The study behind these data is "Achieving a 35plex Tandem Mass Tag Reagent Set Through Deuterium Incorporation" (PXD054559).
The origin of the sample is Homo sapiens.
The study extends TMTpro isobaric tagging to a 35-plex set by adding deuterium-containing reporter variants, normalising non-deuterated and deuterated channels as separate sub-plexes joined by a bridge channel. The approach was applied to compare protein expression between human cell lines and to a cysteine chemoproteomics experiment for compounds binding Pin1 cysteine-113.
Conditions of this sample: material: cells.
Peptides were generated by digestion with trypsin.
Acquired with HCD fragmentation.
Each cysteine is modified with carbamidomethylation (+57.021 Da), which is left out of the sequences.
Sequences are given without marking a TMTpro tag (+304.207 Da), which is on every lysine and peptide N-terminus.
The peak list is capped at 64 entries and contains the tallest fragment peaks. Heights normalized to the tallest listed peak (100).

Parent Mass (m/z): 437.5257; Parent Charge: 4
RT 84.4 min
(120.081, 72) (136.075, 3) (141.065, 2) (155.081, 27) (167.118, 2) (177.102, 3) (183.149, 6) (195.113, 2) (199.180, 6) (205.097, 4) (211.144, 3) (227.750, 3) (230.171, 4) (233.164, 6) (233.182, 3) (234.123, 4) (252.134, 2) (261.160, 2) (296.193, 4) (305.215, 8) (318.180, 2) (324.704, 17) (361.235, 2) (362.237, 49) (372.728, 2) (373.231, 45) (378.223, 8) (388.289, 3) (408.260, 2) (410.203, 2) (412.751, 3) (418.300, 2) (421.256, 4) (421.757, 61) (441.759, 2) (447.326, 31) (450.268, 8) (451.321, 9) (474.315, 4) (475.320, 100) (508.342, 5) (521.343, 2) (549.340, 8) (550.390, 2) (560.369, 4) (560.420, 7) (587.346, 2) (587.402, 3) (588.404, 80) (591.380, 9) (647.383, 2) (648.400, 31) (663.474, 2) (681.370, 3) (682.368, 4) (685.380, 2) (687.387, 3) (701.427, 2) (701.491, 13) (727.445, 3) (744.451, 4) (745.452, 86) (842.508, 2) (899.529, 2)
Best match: GILLFGPPGT[Dehydrated]GK, high
Chemical formula: C71[13C]14H137N15[15N]4O19
Calculated mass: 1746.0689 Da
Error: +2.7 ppm
Share of listed intensity explained: 86%
Cleavages seen: 11 of 11
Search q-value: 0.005
Peak identities: 475.320: b2; 745.452: y5; 588.404: b3; 120.081: immonium F; 421.757: y6^2+; 362.237: b1; 373.231: y5^2+; 447.326: a2; 648.400: y4; 155.081: int GP; 324.704: y4^2+; 701.491: b4; 451.321: y1; 591.380: y3; 305.215: cleaved tag; 450.268: y7^2+; 233.164: int LF-CO; 508.342: y2; 205.097: int FG; 296.193: y3^2+; 177.102: int FG-CO; 412.751: y6-H2O^2+; 727.445: y5-H2O; 899.529: y7; 252.134: int GPP; 441.759: y7-NH3^2+; 141.065: int GT[Dehydrated]; 261.160: int LF; 318.180: int LFG; 167.118: int PP-CO; 842.508: y6; 195.113: int PP